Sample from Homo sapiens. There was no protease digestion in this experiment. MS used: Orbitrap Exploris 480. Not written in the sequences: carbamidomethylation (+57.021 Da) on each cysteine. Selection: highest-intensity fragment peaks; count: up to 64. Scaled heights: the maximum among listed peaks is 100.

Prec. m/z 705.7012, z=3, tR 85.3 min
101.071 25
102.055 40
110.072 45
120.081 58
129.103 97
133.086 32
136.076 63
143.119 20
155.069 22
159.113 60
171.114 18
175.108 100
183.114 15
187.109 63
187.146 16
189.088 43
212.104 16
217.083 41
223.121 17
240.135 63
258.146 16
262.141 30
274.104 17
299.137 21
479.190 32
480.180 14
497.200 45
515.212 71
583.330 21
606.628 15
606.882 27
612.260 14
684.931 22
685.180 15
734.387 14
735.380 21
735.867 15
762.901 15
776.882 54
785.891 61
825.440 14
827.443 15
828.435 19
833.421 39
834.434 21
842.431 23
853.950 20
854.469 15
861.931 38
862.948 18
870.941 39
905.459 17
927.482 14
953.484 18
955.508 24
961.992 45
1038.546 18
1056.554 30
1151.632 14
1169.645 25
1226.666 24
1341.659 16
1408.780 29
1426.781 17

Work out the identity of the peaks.
175.108 [y(2)]; 515.212 [b(6)]; 136.076 [imm Y]; 240.135 [internal GLS-H2O]; 785.891 [b(15) 2+]; 776.882 [b(15)-H2O 2+]; 497.200 [b(6)-H2O]; 961.992 [b(19)-H2O 2+]; 189.088 [a(2)]; 217.083 [b(2)]; 102.055 [imm E]; 870.941 [b(17) 2+]; 833.421 [b(16)-H2O 2+]; 861.931 [b(17)-H2O 2+]; 262.141 [y(3)]; 101.071 [imm Q]; 842.431 [b(16) 2+]; 299.137 [internal GPGS]; 583.330 [internal PPPYK]; 274.104 [b(3)]; 212.104 [internal GPG]; 1341.659 [b(13)]; 258.146 [internal GLS]; 927.482 [b(18) 2+]; 612.260 [b(7)]

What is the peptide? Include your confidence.
SEGPGSPPPYKMIQTIGLSVG [almost certain, 99%]

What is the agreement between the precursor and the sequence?
The deviation from the calculated m/z of 705.6979 is +4.7 ppm.

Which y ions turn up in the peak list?
y2 and y3.